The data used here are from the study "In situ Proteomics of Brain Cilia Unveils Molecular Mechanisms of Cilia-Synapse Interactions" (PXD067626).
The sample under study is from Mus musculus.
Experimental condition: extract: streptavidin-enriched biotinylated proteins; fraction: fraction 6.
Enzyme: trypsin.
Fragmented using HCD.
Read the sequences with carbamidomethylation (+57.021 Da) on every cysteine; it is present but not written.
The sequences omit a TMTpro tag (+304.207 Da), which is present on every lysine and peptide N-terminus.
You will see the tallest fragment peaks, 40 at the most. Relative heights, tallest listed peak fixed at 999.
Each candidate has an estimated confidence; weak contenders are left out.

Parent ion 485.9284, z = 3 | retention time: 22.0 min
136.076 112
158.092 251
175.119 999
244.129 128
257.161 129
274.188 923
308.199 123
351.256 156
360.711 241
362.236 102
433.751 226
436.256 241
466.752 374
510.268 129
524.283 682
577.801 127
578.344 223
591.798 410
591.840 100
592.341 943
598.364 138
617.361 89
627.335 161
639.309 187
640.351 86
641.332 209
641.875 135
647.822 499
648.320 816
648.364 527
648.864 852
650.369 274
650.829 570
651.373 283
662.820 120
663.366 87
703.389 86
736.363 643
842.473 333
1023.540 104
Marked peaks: 136.076: imm Y, 158.092: y1-NH3+, 175.119: y1+, 257.161: y2-NH3+, 274.188: y2+, 360.711: b3++, 436.256: b1+, 466.752: b5++, 510.268: b6++, 524.283: y4+, 591.798: b7++, 639.309: y5+, 641.332: b8++, 703.389: b3-NH3+, 736.363: y6+
Leading candidate: MQRPDSYVR
P(correct): 0.99
Competing matches: nothing close
Formula: C56[13C]7H103N17[15N]2O18S | Theoretical neutral mass: 1454.7625 Da | Intensity explained: 44% | Cleavages seen: 7 of 8